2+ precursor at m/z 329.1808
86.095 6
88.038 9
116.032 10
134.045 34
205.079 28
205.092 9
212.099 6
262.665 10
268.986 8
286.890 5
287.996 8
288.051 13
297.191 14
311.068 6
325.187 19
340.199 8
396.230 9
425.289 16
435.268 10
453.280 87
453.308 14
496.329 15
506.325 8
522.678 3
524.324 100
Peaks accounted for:
y1+ 134.045
y2+ 205.079
b4+ 340.199
b5+ 453.280
b6+ 524.324
b6++ 262.665
y1-H2O+ 116.032
b5-H2O+ 435.268
a5+ 425.289
int(GGPL) 325.187
immonium L/I 86.095
immonium D 88.038
Potential peptides:
#1 KGGPLAD (confidence 0.60)
#2 another sequence or form (confidence 0.40)
Neutral mass: 656.347 Da

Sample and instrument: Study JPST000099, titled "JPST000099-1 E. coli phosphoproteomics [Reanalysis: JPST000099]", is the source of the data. Source organism: Escherichia coli. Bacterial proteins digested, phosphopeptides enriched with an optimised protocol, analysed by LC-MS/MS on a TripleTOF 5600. The sample: extract: phosphopeptide enrichment. The digest was prepared with trypsin. Measured on TripleTOF 5600.